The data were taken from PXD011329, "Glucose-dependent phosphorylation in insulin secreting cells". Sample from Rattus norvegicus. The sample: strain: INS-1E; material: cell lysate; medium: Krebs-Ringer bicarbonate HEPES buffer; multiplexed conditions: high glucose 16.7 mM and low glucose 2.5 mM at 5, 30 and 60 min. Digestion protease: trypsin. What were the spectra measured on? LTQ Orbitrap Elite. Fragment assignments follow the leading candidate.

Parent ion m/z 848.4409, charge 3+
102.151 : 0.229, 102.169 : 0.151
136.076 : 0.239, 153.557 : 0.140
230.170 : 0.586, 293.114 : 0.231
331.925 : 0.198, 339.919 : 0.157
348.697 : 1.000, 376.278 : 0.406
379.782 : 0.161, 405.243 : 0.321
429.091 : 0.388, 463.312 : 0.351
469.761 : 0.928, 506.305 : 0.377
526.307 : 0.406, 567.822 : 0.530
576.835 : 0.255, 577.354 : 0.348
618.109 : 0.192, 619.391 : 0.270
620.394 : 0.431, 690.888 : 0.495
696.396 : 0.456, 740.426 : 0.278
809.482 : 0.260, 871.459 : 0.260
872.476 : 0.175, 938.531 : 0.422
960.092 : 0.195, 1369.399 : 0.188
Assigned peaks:
- 376.278: y1 +K[TMT6plex]
- 463.312: y2 +S
- 577.354: y3 +N
- 740.426: y4 +Y
- 871.459: y5 +M
- 696.396: b4
- 348.697: b4 2+
- 809.482: b5 +I
- 405.243: b5 2+
- 938.531: b6 +E
- 469.761: b6 2+
- 526.307: b7 2+ +L
- 576.835: b8 2+ +T
- 690.888: b10 2+ +LD
- 567.822: b8-H2O 2+
- 293.114: internal YE
- 136.076: imm. Y
- 230.170: tag ion
Best candidate: [TMT6plex]-LTHDIELTLDYEMYNSK[TMT6plex]
Confidence: 99%
Modified residues: a TMT 6/10/11-plex tag on the N-terminus and a TMT 6/10/11-plex tag on K17; Elemental formula: C108[13C]8H181N23[15N]2O36S; Calculated monoisotopic mass: 2542.3031 Da; Matched intensity: 70%; Bonds covered: 11 of 16; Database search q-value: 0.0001; Protein: Transferrin receptor protein 1 (Tfrc, Q99376); Measured neutral mass: 2542.301 Da